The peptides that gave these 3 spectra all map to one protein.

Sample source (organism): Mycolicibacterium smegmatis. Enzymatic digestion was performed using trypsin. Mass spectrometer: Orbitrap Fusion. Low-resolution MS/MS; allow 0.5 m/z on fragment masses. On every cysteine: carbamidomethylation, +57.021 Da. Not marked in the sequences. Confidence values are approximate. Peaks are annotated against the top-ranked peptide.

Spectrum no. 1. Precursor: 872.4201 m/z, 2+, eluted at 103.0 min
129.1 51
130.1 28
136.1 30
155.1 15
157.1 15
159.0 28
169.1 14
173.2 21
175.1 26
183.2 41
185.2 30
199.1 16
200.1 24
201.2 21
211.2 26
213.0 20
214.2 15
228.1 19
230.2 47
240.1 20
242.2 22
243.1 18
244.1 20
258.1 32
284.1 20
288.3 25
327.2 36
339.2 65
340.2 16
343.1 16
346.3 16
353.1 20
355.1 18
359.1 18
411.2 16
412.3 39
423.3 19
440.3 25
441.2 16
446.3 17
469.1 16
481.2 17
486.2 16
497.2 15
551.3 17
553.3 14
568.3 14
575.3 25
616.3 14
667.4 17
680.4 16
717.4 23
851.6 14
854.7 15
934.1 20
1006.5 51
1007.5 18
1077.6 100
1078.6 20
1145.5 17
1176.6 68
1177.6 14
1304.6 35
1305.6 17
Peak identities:
* 157.1 = y1-18
* 175.1 = y1
* 230.2 = b2
* 288.3 = y2
* 327.2 = b3
* 412.3 = a4
* 423.3 = b4-17
* 440.3 = b4
* 446.3 = y4
* 551.3 = b5-17
* 568.3 = b5
* 575.3 = y5
* 667.4 = b6
* 717.4 = y7
* 1006.5 = y9
* 1007.5 = y9 13C
* 1077.6 = y10
* 1078.6 = y10 13C
* 1176.6 = y11
* 1177.6 = y11 13C
* 1304.6 = y12
* 1305.6 = y12 13C
Interpretation: DNPLQVACEAAEASLR
Match probability: 0.99

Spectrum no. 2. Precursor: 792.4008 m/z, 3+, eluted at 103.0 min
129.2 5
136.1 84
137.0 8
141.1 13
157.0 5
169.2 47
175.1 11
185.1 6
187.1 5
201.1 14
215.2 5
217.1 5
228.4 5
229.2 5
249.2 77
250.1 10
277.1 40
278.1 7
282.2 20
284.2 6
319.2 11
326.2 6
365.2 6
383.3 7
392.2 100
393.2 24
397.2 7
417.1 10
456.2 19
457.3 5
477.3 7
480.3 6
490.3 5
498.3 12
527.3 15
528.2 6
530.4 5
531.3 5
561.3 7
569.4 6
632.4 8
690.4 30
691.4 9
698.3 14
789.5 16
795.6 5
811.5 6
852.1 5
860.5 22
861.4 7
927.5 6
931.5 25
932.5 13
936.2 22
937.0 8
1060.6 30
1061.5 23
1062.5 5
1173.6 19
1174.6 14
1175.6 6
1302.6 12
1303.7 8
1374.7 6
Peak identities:
* 136.1 = Imm-Y
* 175.1 = y1
* 249.2 = a2
* 277.1 = b2
* 319.2 = y3
* 392.2 = b3
* 393.2 = b3 13C
* 456.2 = y4
* 457.3 = y4 13C
* 477.3 = a4
* 527.3 = y5
* 528.2 = y5 13C
* 690.4 = y6
* 691.4 = y6 13C
* 789.5 = y7
* 795.6 = y15(2+)
* 852.1 = y16(2+)
* 860.5 = y8
* 861.4 = y8 13C
* 931.5 = y9
* 932.5 = y9 13C
* 936.2 = y18(2+)
* 1060.6 = y10
* 1061.5 = y10 13C
* 1173.6 = y11
* 1174.6 = y11 13C
* 1302.6 = y12
* 1303.7 = y12 13C
Interpretation: YLDLPAITDAEIEAAVYAHGSR
Match probability: 0.99

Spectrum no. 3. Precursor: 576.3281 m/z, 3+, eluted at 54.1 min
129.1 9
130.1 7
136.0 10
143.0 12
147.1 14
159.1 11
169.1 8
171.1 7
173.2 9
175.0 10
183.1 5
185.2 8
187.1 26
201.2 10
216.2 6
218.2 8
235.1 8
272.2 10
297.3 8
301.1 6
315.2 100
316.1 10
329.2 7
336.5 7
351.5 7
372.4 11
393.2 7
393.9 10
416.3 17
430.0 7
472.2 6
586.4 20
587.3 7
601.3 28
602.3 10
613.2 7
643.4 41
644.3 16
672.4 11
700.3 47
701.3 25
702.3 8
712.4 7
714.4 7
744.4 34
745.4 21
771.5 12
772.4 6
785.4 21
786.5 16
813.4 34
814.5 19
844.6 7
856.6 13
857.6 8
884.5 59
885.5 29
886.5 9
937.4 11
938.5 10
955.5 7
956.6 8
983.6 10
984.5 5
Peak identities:
* 129.1 = y1-18
* 147.1 = y1
* 173.2 = a2
* 183.1 = b2-18
* 201.2 = b2
* 218.2 = y2
* 297.3 = y3-18
* 301.1 = b5(2+)
* 315.2 = y3
* 329.2 = a3
* 416.3 = y4
* 472.2 = b4
* 586.4 = y6
* 587.3 = y6 13C
* 601.3 = b5
* 602.3 = b5 13C
* 643.4 = y7
* 644.3 = y7 13C
* 700.3 = b6
* 701.3 = b6 13C
* 744.4 = y8
* 745.4 = y8 13C
* 785.4 = a7
* 813.4 = b7
* 884.5 = b8
* 885.5 = b8 13C
* 983.6 = b9
* 984.5 = b9 13C
Interpretation: VTRDEVIAVTGGLTPAK
Match probability: 0.99

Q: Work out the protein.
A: Diol/glycerol dehydratase large subunit domain-containing protein (MSMEI_1510, I7FGK5).

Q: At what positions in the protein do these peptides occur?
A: VTRDEVIAVTGGLTPAK (108-124), DNPLQVACEAAEASLR (161-176), YLDLPAITDAEIEAAVYAHGSR (437-458).

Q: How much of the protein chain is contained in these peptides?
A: Coverage = 55/570 residues = 10%.